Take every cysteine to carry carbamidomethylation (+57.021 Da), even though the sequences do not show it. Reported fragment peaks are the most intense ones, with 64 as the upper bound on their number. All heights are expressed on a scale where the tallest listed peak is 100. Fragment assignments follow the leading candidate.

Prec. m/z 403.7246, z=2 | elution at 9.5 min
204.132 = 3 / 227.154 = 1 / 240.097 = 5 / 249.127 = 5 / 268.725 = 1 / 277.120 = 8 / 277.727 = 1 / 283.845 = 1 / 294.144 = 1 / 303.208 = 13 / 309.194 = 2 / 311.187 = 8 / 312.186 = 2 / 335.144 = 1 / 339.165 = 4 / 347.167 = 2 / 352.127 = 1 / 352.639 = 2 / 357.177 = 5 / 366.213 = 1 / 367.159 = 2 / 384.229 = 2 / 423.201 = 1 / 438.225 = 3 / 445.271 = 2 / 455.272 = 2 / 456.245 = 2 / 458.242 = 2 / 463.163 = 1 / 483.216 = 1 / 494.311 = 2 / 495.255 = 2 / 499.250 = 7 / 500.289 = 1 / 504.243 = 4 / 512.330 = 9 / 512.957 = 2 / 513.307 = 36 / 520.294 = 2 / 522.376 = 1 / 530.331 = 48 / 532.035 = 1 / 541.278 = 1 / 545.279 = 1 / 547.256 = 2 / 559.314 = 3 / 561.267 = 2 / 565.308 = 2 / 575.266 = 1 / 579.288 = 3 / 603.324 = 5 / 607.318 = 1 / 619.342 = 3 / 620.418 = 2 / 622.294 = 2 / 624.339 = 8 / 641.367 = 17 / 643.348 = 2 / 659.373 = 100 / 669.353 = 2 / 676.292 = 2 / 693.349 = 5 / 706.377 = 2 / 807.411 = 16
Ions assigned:
y_2: 204.132
y_3: 303.208
y_5: 530.331
y_6: 659.373
b_2: 277.120
b_4: 504.243
b_5: 603.324
y_5-NH3: 513.307
y_6-H2O: 641.367
a_2: 249.127
int(EQV-H2O): 339.165
int(EQV): 357.177
int(EQVV): 456.245
Best match: FEQVVGK (confidence 80%)

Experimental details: Biological source: Phytophthora nicotianae. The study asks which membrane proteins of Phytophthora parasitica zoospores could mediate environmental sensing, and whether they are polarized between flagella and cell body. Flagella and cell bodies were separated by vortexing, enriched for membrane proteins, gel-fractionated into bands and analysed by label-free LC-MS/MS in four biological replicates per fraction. Conditions of this sample: material: zoospore flagella membrane fraction; time: zoospore stage; medium: V8 liquid medium, then 2% water agar for 7 days, zoospores released in water; extract: membrane-enriched (Mem-PER), SDS-PAGE gel band in-gel tryptic digest. Proteins were digested with trypsin. What were the spectra measured on? timsTOF Pro.